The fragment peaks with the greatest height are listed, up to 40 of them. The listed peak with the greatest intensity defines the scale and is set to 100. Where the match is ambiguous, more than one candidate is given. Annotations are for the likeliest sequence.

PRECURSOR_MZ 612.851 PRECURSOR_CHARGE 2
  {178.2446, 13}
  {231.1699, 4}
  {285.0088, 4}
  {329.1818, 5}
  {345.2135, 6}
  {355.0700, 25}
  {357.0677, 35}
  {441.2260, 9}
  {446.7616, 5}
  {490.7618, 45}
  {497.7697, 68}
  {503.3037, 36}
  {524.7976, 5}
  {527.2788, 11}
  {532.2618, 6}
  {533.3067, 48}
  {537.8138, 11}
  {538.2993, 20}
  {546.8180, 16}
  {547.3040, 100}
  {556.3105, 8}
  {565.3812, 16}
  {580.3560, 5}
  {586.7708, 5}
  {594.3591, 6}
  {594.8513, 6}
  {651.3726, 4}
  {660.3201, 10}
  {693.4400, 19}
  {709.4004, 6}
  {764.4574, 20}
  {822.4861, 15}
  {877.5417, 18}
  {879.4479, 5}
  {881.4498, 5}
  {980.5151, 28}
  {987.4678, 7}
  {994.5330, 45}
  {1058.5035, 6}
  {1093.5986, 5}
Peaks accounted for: [(231.1699, "y2"), (532.2618, "y5"), (660.3201, "y6"), (556.3105, "y10 2+"), (565.3812, "b5"), (693.4400, "b6"), (822.4861, "b7"), (994.5330, "b9"), (497.7697, "b9 2+"), (1093.5986, "b10"), (547.3040, "b10 2+"), (538.2993, "b10-H2O 2+"), (580.3560, "int. PRVVQ"), (709.4004, "int. PRVVQE")]
Top hit: IPRVVQEGDVL, 99%
PTMs: none; Formula: C54H93N15O17; Theoretical neutral mass: 1223.6874 Da; Share of listed intensity explained: 46%; Protein: Peroxisomal ATPase PEX6 (PEX6, Q13608); Protein's organism: Homo sapiens; Precursor neutral mass: 1223.687 Da

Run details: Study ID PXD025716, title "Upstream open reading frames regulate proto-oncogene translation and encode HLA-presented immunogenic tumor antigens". The sample was sourced from Homo sapiens. Sample conditions: material: CD34-enriched hematopoietic progenitor cells from mobilized blood; clinical group: benign (no hematological malignancy); extract: HLA class I peptides (W6/32 immunoaffinity); method: nano-LC-MS/MS, Orbitrap Fusion Lumos, CID, positive. No enzymatic digestion preceded the measurement of these peptides. Fragmentation used: CID.